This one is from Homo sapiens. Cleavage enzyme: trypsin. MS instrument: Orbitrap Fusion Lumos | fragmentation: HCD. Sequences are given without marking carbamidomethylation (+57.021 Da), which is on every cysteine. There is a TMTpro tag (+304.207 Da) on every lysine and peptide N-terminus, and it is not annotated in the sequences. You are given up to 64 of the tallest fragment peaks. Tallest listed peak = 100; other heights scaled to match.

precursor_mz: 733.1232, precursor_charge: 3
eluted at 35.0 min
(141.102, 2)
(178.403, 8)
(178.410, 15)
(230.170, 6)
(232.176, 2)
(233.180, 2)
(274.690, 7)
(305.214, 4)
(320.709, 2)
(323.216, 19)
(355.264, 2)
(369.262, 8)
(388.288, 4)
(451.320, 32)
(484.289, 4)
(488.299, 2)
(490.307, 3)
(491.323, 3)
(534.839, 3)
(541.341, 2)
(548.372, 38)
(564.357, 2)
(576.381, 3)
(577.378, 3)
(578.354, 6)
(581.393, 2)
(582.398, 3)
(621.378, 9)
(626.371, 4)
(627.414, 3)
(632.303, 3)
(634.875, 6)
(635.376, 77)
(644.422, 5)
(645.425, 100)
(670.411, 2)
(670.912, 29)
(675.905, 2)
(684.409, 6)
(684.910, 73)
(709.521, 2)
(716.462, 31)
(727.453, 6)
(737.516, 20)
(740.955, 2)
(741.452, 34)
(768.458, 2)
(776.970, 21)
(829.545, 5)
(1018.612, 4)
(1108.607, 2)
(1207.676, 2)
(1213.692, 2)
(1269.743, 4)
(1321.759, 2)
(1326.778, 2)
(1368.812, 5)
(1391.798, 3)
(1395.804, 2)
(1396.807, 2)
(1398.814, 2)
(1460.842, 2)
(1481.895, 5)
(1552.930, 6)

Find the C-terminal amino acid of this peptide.
K = lysine.

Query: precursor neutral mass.
2196.348 Da. Working: subtract the proton mass 1.00728 from the m/z, then multiply by 3.

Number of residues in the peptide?
Its length is 12 residues.

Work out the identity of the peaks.
451.320 (y1 +K); 548.372 (y2 +P); 274.690 (y2^2); 645.425 (y3 +P); 323.216 (y3^2); 716.462 (y4 +A); 829.545 (y5 +I); 1460.842 (y11); 737.516 (b1 +K); 369.262 (b1^2); 491.323 (b3^2 +PF); 534.839 (b4^2 +S); 578.354 (b5^2 +S); 1269.743 (b6 +N); 635.376 (b6^2); 1368.812 (b7 +V); 684.910 (b7^2); 1481.895 (b8 +I); 741.452 (b8^2); 1552.930 (b9 +A); 776.970 (b9^2); 627.414 (y3-H2O); 626.371 (b6-H2O^2); 675.905 (b7-H2O^2); 768.458 (b9-NH3^2); 709.521 (a1); 727.453 (precursor-NH3^3); 632.303 (int. PFSSNV); 305.214 (tag ion)

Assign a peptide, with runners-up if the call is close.
KPFSSNVIAPPK - 99%

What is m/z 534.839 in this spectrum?
For m/z 534.839, the assignment is b4^2: the first 4 residues (KPFS), charge 2+.